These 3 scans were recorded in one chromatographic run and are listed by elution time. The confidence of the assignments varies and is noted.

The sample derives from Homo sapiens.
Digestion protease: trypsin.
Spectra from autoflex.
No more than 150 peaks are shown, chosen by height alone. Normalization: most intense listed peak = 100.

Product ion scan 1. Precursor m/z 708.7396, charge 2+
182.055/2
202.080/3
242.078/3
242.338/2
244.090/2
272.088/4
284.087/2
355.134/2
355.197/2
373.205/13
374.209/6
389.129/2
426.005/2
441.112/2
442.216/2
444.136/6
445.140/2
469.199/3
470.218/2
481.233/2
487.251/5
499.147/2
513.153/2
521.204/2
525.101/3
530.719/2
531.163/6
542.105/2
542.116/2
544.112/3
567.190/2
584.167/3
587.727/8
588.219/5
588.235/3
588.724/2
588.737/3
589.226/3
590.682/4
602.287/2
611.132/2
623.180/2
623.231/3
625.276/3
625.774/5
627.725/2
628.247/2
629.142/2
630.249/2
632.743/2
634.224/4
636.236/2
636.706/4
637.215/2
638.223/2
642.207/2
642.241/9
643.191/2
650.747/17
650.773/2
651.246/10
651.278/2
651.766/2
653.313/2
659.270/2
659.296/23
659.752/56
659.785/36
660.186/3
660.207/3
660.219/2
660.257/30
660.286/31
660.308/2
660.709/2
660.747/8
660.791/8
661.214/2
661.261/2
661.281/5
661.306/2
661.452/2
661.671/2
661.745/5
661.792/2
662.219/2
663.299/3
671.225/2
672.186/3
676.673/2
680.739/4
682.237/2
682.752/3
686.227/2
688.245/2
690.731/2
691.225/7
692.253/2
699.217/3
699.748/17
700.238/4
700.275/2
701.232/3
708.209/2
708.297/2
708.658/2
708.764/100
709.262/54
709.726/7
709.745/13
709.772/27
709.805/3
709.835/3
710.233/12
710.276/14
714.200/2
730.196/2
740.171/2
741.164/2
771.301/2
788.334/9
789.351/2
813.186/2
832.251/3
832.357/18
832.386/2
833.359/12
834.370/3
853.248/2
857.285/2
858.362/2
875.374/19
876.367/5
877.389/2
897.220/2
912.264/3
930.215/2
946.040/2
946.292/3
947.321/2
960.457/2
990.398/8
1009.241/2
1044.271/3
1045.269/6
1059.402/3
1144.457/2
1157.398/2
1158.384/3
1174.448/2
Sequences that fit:
1. GSDS(+79.97)DSEGDNPEK (prob. 0.95)
Protein's organism: Homo sapiens
Peak assignments: 659.752 parent-98^2+, 659.296 y6, 875.374 y8, 699.748 parent-18^2+, 373.205 y3, 788.334 y7, 587.727 y11-98^2+, 990.398 y9, 444.136 b5-98, 531.163 b6-98, 374.209 y3 isotope, 487.251 y4, 700.238 parent-17^2+, 636.706 y11^2+, 946.292 b10-98, 1044.271 b10, 660.207 b7-98, 1059.402 y10-98, 832.251 b9-98, 242.078 b3-18, 542.105 b5, 671.225 y12-18^2+, 740.171 b7-18, 629.142 b6, 445.140 b5-98 isotope, 389.129 internal-DSEG, 1174.448 y11-98, 611.132 b6-18, 930.215 b9, 470.218 y4-17, 602.287 y5, 771.301 y7-17, 1157.398 y10, 355.197 y3-18

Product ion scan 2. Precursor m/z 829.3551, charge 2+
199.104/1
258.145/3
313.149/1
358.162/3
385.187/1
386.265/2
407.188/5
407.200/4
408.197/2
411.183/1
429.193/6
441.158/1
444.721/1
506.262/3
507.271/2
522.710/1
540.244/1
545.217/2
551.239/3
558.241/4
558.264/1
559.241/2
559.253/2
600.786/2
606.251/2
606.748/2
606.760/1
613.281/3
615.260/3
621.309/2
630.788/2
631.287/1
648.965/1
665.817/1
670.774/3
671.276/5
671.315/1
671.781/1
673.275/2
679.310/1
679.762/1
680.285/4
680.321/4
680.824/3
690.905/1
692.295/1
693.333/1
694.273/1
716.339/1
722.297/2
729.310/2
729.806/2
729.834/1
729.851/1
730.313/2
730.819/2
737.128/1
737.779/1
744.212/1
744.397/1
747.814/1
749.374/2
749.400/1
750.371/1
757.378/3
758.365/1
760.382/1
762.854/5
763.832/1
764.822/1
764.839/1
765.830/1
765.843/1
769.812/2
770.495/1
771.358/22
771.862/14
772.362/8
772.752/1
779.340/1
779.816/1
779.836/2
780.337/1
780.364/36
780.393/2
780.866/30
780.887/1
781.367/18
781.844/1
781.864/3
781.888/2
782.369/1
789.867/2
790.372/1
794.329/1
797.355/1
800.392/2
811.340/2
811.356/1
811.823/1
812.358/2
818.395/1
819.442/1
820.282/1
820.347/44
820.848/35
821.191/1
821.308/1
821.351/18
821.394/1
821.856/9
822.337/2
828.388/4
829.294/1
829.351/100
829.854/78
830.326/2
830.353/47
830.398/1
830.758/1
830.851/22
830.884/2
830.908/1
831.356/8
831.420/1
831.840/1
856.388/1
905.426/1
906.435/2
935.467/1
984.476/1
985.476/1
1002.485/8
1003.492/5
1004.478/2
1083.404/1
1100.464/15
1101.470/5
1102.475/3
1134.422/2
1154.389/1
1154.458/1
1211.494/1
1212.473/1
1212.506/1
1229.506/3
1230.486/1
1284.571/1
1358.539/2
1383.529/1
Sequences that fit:
1. EAVEEPSS(+79.97)KDVMEK (prob. 0.65)
2. EAVEEPS(+79.97)SKDVMEK (prob. 0.30)
The site of the modification is ambiguous.
Protein's organism: Homo sapiens
Peak assignments for the leading candidate: 829.351 parent^2+, 829.854 parent^2+ isotope, 830.353 parent^2+ 2nd isotope, 820.347 parent-18^2+, 780.364 parent-98^2+, 820.848 parent-18^2+ isotope, 780.866 parent-98^2+ isotope, 830.851 parent^2+ 3rd isotope, 781.367 parent-98^2+ 2nd isotope, 821.351 parent-18^2+ 2nd isotope, 1100.464 y9, 821.856 parent-18^2+ 3rd isotope, 1002.485 y9-98, 429.193 b4, 1101.470 y9 isotope, 671.276 y11-17^2+, 1003.492 y9-98 isotope, 680.321 y12-98^2+, 558.241 b5, 407.200 y3, 615.260 y10^2+, 781.864 parent-98^2+ 3rd isotope, 670.774 y11-18^2+, 1229.506 y10, 358.162 internal-VEE, 506.262 y4, 680.824 y12-98^2+ isotope, 258.145 y2-18, 1102.475 y9 2nd isotope, 730.313 y12^2+ 2nd isotope, 729.806 y12^2+ isotope, 749.374 y6, 630.788 y11-98^2+, 1358.539 y11, 730.819 y12^2+ 3rd isotope, 1134.422 b10-18, 606.748 y10-17^2+, 559.241 b5 isotope, 811.340 b8-98, 729.310 y12^2+, 606.251 y10-18^2+, 1211.494 y10-18, 694.273 internal-PSS(+79.97)KDV, 818.395 y7-98, 631.287 y11-98^2+ isotope, 764.839 y13^2+, 411.183 b4-18, 750.371 y6 isotope, 905.426 y8-98, 1284.571 b12-98, 671.781 y11-17^2+ isotope, 1212.473 y10-17, 1212.506 y10-18 isotope

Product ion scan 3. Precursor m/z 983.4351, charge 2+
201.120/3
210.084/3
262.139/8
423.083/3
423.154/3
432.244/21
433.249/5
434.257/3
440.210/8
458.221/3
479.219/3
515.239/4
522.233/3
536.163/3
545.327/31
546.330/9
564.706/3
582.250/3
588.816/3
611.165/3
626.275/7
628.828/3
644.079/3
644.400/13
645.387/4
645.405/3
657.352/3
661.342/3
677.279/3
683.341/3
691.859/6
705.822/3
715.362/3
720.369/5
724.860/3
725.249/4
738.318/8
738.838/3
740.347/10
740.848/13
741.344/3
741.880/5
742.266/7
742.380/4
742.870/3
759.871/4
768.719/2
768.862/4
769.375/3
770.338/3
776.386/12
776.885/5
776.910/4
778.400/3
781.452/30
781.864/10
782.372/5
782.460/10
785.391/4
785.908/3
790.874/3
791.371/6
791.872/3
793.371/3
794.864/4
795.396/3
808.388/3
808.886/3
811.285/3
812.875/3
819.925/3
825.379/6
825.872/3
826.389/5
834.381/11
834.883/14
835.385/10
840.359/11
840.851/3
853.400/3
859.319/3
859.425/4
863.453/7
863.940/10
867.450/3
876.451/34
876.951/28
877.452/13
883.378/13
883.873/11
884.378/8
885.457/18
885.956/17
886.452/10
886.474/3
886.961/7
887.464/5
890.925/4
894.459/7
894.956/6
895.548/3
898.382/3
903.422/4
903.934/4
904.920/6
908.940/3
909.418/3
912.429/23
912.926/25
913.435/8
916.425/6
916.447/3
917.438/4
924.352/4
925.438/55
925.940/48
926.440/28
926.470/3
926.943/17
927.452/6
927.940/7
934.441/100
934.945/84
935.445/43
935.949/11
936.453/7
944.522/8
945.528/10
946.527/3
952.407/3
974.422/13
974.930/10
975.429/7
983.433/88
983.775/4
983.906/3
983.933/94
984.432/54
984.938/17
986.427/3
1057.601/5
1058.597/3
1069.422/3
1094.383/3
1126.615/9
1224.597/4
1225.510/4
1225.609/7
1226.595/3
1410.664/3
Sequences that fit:
1. SLSTS(+79.97)GES(+79.97)LYHVLGLDK (prob. 0.95)
Protein's organism: Homo sapiens
Peak assignments: 934.441 parent-98^2+, 983.933 parent^2+ isotope, 983.433 parent^2+, 934.945 parent-98^2+ isotope, 984.432 parent^2+ 2nd isotope, 935.445 parent-98^2+ 2nd isotope, 545.327 y5, 781.452 y7, 432.244 y4, 984.938 parent^2+ 3rd isotope, 834.883 y15-98^2+ isotope, 740.848 y13-98^2+ isotope, 974.422 parent-18^2+, 883.378 y15^2+, 644.400 y6, 935.949 parent-98^2+ 3rd isotope, 834.381 y15-98^2+, 883.873 y15^2+ isotope, 835.385 y15-98^2+ 2nd isotope, 974.930 parent-18^2+ isotope, 945.528 y8 isotope, 740.347 y13-98^2+, 782.460 y7 isotope, 1126.615 y10-98, 546.330 y5 isotope, 262.139 y2, 944.522 y8, 884.378 y15^2+ 2nd isotope, 742.266 b7, 975.429 parent-18^2+ 2nd isotope, 791.371 y14-98^2+ isotope, 433.249 y4 isotope, 1057.601 y9, 890.925 y16-98^2+, 515.239 b6-98, 1224.597 y10, 1410.664 y12, 790.874 y14-98^2+, 458.221 b5-98, 811.285 b8-98, 1058.597 y9 isotope, 741.344 y13-98^2+ 2nd isotope, 791.872 y14-98^2+ 2nd isotope, 645.405 y6 isotope, 946.527 y8 2nd isotope